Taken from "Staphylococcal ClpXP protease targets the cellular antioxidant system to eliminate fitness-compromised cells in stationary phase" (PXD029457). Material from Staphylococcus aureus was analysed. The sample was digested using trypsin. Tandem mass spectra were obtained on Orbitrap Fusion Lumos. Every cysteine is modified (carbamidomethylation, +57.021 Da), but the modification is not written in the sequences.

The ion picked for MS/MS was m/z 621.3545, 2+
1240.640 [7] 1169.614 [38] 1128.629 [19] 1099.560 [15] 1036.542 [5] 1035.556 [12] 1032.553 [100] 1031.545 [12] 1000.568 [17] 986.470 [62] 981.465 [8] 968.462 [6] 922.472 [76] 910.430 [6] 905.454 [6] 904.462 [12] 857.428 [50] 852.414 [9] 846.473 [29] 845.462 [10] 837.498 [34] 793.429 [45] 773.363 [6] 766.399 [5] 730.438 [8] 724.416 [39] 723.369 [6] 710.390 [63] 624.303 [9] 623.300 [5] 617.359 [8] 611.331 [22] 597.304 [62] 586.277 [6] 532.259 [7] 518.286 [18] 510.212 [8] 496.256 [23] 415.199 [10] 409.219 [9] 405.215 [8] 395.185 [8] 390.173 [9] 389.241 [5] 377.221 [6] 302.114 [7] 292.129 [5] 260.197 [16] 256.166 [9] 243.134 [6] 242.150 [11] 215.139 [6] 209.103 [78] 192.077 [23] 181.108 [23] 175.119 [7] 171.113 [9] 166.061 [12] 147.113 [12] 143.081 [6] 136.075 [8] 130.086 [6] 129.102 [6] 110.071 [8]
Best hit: IGAYLIDAIHR
How sure: confident, 99%
Modified residues: none
Chemical formula: C57H92N16O15
Monoisotopic mass: 1240.6928 Da
Matched intensity: 16%
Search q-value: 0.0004
Stretches of unproven order: D7-H10
Ion assignments: [(110.071, "immonium H"), (136.075, "immonium Y"), (171.113, "b2"), (175.119, "y1"), (242.150, "b3"), (377.221, "a4"), (405.215, "b4"), (611.331, "y5"), (724.416, "y6"), (837.498, "y7"), (1000.568, "y8"), (1128.629, "y10")]
Probable second peptide in the scan: AHWDIVEELK, 2+, precursor 620.32. Ions: y1 147.113, b2 209.103, y2 260.197, y3 389.241, b3 395.185, b4 510.212, y4 518.286, b5 623.300, y6 730.438, y7 845.462, y8 1031.545